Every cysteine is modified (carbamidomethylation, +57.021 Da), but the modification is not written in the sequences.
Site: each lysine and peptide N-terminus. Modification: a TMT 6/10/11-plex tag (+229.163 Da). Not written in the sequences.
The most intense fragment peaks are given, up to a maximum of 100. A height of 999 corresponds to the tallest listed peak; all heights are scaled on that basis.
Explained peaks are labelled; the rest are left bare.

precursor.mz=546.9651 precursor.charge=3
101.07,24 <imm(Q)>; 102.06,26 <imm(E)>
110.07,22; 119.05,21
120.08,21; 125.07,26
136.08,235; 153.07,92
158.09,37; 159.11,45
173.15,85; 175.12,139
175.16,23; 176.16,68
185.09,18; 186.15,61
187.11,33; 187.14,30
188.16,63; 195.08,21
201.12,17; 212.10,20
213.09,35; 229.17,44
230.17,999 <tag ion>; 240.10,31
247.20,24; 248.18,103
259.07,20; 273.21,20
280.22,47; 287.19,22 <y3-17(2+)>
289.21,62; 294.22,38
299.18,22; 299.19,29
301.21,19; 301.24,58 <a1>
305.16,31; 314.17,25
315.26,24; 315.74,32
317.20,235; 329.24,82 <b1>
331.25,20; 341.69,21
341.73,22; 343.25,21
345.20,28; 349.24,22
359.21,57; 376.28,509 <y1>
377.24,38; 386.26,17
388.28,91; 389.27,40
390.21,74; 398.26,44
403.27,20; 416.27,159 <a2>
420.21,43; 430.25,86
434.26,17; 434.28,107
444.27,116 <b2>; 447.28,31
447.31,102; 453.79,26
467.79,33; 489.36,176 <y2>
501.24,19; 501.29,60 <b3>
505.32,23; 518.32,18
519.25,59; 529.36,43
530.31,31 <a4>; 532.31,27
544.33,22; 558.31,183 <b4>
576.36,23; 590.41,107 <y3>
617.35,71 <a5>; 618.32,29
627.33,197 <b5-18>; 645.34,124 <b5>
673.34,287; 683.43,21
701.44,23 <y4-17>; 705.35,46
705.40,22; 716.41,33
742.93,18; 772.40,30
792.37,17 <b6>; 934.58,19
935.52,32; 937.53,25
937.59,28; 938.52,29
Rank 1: VDGGSM(ox)EQTLK
How sure: high
Chemical formula: C63[13C]8H121N15[15N]2O24S
Explained intensity: 44%
Protein match: Pyruvate dehydrogenase E1, alpha subunit (EHUX00137_LOCUS46395, R1B9S2)
Measured neutral mass: 1637.873 Da

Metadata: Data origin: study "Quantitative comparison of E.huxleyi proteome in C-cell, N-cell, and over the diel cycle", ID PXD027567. The sample was obtained from Emiliania huxleyi. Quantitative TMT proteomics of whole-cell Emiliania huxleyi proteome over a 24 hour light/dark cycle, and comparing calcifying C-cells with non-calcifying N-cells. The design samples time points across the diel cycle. The digest was prepared with trypsin. Fragment spectra were generated by HCD and measured on Q Exactive HF.